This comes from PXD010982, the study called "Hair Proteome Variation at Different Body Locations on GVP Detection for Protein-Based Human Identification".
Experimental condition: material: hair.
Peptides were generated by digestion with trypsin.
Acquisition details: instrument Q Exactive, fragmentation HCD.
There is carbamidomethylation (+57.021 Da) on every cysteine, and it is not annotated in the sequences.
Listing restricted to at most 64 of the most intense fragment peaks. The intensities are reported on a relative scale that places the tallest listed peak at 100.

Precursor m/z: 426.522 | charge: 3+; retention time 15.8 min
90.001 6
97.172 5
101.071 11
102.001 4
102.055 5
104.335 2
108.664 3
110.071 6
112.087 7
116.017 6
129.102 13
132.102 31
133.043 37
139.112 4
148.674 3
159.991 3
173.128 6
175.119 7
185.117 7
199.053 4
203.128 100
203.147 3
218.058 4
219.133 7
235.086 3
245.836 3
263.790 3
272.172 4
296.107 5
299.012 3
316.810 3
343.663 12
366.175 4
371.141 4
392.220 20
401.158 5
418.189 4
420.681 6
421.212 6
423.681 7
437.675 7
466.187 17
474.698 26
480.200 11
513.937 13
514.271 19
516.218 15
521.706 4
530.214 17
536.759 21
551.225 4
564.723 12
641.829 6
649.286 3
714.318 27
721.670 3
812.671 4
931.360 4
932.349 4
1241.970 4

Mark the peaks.
m/z 101.071: imm(Q)
m/z 110.071: imm(H)
m/z 112.087: imm(R-NH3)
m/z 132.102: y1
m/z 133.043: a1
m/z 219.133: y2
m/z 296.107: a2
m/z 437.675: b6++
m/z 466.187: b7++
m/z 480.200: b3
m/z 521.706: b8-NH3++
m/z 530.214: b8++
m/z 564.723: b9-H2O++
m/z 714.318: b5
m/z 931.360: b7

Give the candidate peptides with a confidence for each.
1. CYRPHCGQSL (0.99)

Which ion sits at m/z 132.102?
The signal at m/z 132.102 corresponds to y1, namely the last residue (L), charge 1+.

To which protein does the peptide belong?
Keratin-associated protein 4-4 (KRTAP4-4, Q9BYR3), residues 155 to 164.

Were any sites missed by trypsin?
Missed cleavages: none.